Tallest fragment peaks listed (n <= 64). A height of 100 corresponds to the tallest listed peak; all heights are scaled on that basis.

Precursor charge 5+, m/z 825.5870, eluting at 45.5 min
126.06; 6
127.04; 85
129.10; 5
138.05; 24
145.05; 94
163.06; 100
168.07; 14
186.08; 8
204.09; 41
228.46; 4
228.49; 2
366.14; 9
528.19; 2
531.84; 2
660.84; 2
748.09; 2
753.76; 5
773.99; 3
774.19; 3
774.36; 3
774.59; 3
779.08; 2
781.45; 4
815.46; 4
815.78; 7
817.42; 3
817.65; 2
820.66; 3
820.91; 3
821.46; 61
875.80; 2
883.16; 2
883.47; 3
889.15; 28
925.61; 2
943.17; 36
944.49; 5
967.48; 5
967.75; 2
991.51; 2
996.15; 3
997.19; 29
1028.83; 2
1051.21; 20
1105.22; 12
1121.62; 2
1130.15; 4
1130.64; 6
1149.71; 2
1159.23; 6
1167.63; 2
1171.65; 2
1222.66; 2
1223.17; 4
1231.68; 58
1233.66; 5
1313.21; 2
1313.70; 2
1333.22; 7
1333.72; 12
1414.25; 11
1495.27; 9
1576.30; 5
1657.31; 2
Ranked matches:
- WDRIAPASN(HexNAc2Hex9)VSHTVVLRPLK (prob. 0.90)
Calculated mass: 4122.8989 Da; Error: -0.1 ppm; Matched intensity: 49%; Bond coverage: 4 of 19; From protein: Translocon-associated protein subunit beta (SSR2, P43308); Location: 80-99; Species: Homo sapiens; Neutral mass: 4122.899 Da
Fragment annotation:
| m/z | ion |
|---|---|
| 925.61 | y8 |
| 531.84 | y9++ |
| 1149.71 | y10 |
| 817.42 | b15++ |
| 129.10 | y1-H2O |
| 138.05 | HexNAc fragment oxonium |
| 168.07 | HexNAc-2H2O oxonium |
| 186.08 | HexNAc-H2O oxonium |
| 204.09 | HexNAc oxonium |
| 366.14 | HexHexNAc oxonium |
| 528.19 | Hex2HexNAc oxonium |
| 753.76 | Y0+++ |
| 821.46 | Y1+++ |
| 889.15 | Y2+++ |
| 943.17 | Y3+++ |
| 997.19 | Y4+++ |
| 1051.21 | Y5+++ |
| 1130.15 | Y0++ |
| 1231.68 | Y1++ |
| 1333.22 | Y2++ |
| 1414.25 | Y3++ |
| 1495.27 | Y4++ |
| 1576.30 | Y5++ |
| 1333.72 | Y2++ isotope |

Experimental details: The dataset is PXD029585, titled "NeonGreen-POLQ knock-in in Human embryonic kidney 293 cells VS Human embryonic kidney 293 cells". In terms of species, the sample is from Homo sapiens. Sample conditions: strain: HEK-293T; material: nuclear extract; extract: mNeonGreen-Trap immunoprecipitation. The digesting enzyme was trypsin. MS2 spectra: HCD, acquired on Orbitrap Exploris 480.